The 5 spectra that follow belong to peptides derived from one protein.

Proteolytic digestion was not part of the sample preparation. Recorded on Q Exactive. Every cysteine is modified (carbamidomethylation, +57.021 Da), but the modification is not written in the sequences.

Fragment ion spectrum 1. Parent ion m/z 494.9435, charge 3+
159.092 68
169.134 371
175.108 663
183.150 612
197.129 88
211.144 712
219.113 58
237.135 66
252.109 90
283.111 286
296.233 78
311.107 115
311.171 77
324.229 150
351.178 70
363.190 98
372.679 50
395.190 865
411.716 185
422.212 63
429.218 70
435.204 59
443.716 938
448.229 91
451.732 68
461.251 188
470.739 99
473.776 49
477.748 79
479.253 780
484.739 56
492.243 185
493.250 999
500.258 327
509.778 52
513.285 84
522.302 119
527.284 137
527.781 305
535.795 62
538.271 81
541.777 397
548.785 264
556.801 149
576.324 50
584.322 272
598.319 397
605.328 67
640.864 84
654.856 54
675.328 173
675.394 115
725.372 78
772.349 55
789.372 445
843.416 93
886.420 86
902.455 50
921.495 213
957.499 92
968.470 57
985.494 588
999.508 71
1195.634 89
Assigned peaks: 175.108 -> y_2 +VG; 311.107 -> b_2 +M[Oxidation]Y; 538.271 -> b_4 +KV; 675.328 -> b_5 +H; 789.372 -> b_6 +N; 395.190 -> b_6^2+; 886.420 -> b_7 +P; 443.716 -> b_7^2+; 985.494 -> b_8 +V; 493.250 -> b_8^2+; 541.777 -> b_9^2+ +P; 1195.634 -> b_10 +L; 598.319 -> b_10^2+; 654.856 -> b_11^2+ +I; 725.372 -> b_6-64; 772.349 -> b_6-17; 435.204 -> b_7-17^2+; 921.495 -> b_8-64; 968.470 -> b_8-17; 484.739 -> b_8-17^2+; 283.111 -> a_2; 957.499 -> a_8; 169.134 -> int. PV-28; 183.150 -> int. PL-28; 197.129 -> int. PV; 211.144 -> int. PL; 237.135 -> int. VH; 252.109 -> int. HN; 311.171 -> int. NPV; 324.229 -> int. PLI; 351.178 -> int. VHN; 448.229 -> int. VHNP
Call: M[Oxidation]YKVHNPVPLIVG (high, 99%)

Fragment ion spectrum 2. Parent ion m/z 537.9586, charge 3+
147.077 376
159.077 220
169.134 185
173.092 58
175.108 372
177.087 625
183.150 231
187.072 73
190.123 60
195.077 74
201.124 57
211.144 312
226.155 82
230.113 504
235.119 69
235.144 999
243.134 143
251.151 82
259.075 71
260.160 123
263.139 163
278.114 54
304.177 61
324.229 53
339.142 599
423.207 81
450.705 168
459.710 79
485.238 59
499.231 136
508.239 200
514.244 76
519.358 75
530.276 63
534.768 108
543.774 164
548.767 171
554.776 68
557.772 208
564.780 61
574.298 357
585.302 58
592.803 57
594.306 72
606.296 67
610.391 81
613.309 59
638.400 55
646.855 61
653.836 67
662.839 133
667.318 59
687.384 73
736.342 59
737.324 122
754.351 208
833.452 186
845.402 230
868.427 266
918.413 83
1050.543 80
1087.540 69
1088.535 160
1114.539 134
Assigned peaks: 175.108 -> y_2 +VG; 667.318 -> b_5; 918.413 -> b_7 +HN; 459.710 -> b_7^2+; 508.239 -> b_8^2+ +P; 1114.539 -> b_9 +V; 557.772 -> b_9^2+; 606.296 -> b_10^2+ +P; 662.839 -> b_11^2+ +L; 259.075 -> b_2-18; 450.705 -> b_7-18^2+; 499.231 -> b_8-18^2+; 1050.543 -> b_9-64; 548.767 -> b_9-18^2+; 653.836 -> b_11-18^2+
Call: EM[Oxidation]YKVHNPVPLIVG (high, 99%)

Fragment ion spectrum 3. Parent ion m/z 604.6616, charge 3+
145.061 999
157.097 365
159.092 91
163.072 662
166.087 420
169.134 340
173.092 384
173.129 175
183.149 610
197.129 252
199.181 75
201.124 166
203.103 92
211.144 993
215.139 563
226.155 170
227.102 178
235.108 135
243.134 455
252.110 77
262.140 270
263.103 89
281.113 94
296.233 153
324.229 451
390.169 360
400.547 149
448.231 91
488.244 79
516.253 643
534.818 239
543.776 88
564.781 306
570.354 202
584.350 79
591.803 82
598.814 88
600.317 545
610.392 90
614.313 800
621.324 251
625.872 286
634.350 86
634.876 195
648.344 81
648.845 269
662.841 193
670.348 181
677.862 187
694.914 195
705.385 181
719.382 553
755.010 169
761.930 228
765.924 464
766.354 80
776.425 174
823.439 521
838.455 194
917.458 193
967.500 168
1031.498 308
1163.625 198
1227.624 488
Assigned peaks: 163.072 -> y_2 +GS; 262.140 -> y_3 +V; 243.134 -> b_2 +LE; 390.169 -> b_3 +M[Oxidation]; 917.458 -> b_7; 1031.498 -> b_8 +N; 516.253 -> b_8^2+; 564.781 -> b_9^2+ +P; 1227.624 -> b_10 +V; 614.313 -> b_10^2+; 662.841 -> b_11^2+ +P; 719.382 -> b_12^2+ +L; 145.061 -> y_2-18; 776.425 -> y_14-18^2+; 967.500 -> b_8-64; 1163.625 -> b_10-64; 215.139 -> a_2; 324.229 -> int. PLI; 448.231 -> int. VHNP
Call: LEM[Oxidation]YKVHNPVPLIVGS (high, 99%)

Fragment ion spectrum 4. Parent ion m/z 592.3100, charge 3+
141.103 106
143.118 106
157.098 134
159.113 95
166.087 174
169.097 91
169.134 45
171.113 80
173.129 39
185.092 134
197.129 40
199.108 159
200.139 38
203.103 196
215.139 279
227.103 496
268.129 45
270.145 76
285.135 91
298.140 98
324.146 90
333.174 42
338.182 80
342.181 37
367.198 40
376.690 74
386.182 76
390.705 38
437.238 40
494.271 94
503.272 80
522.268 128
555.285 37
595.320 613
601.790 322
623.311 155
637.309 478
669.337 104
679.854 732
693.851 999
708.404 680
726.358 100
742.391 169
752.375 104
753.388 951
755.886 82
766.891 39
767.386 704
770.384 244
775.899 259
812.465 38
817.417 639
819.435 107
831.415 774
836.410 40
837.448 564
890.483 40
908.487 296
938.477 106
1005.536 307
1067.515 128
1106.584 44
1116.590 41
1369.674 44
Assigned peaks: 166.087 -> y_1 +F; 595.320 -> y_5; 708.404 -> y_6 +I; 837.448 -> y_7 +E; 908.487 -> y_8 +A; 1005.536 -> y_9 +P; 503.272 -> y_9^2+; 1106.584 -> y_10 +T; 185.092 -> b_2 +SP; 522.268 -> b_5 +TVH; 669.337 -> b_6 +F; 770.384 -> b_7 +T; 938.477 -> b_9 +PA; 1067.515 -> b_10 +E; 755.886 -> b_14^2+; 819.435 -> y_7-18; 494.271 -> y_9-18^2+; 268.129 -> b_3-18; 367.198 -> b_4-18; 752.375 -> b_7-18; 376.690 -> b_7-18^2+; 157.098 -> a_2; 742.391 -> a_7; 270.145 -> int. TPA; 298.140 -> int. PAE; 338.182 -> int. TVH; 386.182 -> int. HFT
Call: SPTVHFTPAEISRSVF (high, 99%)

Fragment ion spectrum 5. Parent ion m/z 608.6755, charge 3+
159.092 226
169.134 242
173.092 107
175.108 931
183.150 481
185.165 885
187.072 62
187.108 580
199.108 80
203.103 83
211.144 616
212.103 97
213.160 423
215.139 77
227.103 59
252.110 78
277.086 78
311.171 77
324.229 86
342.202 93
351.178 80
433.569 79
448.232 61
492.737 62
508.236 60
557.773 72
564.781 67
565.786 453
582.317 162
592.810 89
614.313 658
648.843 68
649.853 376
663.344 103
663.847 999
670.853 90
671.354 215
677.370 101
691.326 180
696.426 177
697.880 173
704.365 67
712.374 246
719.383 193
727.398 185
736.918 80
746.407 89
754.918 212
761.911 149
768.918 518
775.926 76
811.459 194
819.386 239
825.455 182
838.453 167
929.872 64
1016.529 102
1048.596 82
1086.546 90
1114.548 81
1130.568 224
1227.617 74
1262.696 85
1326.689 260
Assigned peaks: 175.108 -> y_2 +VG; 213.160 -> b_2 +VL; 342.202 -> b_3 +E; 1016.529 -> b_8; 1130.568 -> b_9 +N; 565.786 -> b_9^2+; 1227.617 -> b_10 +P; 614.313 -> b_10^2+; 1326.689 -> b_11 +V; 663.847 -> b_11^2+; 712.374 -> b_12^2+ +P; 768.918 -> b_13^2+ +L; 825.455 -> b_14^2+ +I; 1262.696 -> b_11-64; 185.165 -> a_2; 183.150 -> int. PL-28; 211.144 -> int. PL; 212.103 -> int. NP; 252.110 -> int. HN; 277.086 -> int. EM[Oxidation]; 311.171 -> int. NPV; 324.229 -> int. PLI; 351.178 -> int. VHN; 448.232 -> int. VHNP
Call: VLEM[Oxidation]YKVHNPVPLIVG (high, 99%)

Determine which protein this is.
Integrin alpha-X (Itgax, Q9QXH4, Mus musculus).

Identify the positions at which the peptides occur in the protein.
SPTVHFTPAEISRSVF (623-638), VLEMYKVHNPVPLIVG (1105-1120), LEMYKVHNPVPLIVGS (1106-1121), EMYKVHNPVPLIVG (1107-1120), MYKVHNPVPLIVG (1108-1120).

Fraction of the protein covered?
covered=33; length=1169 residues; coverage=3%